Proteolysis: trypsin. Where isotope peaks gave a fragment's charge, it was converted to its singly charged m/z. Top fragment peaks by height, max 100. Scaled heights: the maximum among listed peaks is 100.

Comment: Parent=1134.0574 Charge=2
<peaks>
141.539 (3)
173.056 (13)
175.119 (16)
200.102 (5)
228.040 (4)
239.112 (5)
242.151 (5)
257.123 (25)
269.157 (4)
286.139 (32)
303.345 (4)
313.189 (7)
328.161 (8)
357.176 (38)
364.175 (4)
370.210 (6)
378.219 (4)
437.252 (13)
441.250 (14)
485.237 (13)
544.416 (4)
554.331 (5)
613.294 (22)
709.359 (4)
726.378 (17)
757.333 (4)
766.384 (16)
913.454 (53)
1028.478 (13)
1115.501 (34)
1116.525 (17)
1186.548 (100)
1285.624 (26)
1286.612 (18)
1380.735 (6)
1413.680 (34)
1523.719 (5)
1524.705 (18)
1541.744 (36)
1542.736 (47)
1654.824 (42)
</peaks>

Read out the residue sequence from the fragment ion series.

The precursor at m/z 1134.0574, charge 2+, has a neutral mass of 2266.100 Da.

Starting from water plus a proton (19.018), the y series reads from the C-terminus:
y1 175.119: +156.101 = R
y3 437.252: +262.133 = a gap (could be V + Y, in either order)
y 709.359: +272.107 = unidentified residues
y 766.384: +57.025 = G
y 913.454: +147.070 = F
y 1028.478: +115.024 = D
y 1115.501: +87.023 = S
y 1186.548: +71.047 = A
y 1285.624: +99.076 = V
y 1413.680: +128.056 = Q
y 1541.744: +128.064 = Q
y 1654.824: +113.080 = L/I
Delta mass, final y ion to intact peptide (MH+): 612.28 = unidentified residues

For the b series, read from the N-terminus and start from a proton (1.007):
b 173.056: +172.049 = a gap (could be D + G, in either order)
b 286.139: +113.083 = L/I
b 357.176: +71.037 = A
b 485.237: +128.061 = Q
b 613.294: +128.057 = Q
b 726.378: +113.084 = L/I

Together the steps give <gap 172.049>LAQQLQQVASDFG<gap 272.107><gap 262.133>R, with each open stretch written as its mass. Leu and Ile weigh the same, so both are written L.

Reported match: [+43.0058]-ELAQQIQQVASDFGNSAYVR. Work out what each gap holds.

172.049 = [+43.0058]-E (calculated 172.048)
272.107 = NSA (calculated 272.112)
262.133 = YV (calculated 262.132)
Total: 2266.098 Da calculated, 2266.100 Da from the precursor.

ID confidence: fairly confident
Peaks accounted for: {"1186.548": "y11", "913.454": "y8", "1542.736": "y14 iso1", "1654.824": "y15", "357.176": "b3", "1541.744": "y14", "1115.501": "y10", "1413.680": "y13", "286.139": "b2", "1285.624": "y12", "257.123": "internal-QQ", "613.294": "b5", "1524.705": "y14-NH3", "726.378": "b6", "175.119": "y1", "766.384": "y7", "173.056": "b1", "485.237": "b4", "1028.478": "y9", "437.252": "y3", "328.161": "internal-AQQ", "313.189": "internal-LAQ", "370.210": "internal-QQI", "200.102": "internal-AQ", "242.151": "internal-QI", "1523.719": "y14-H2O", "709.359": "y6"}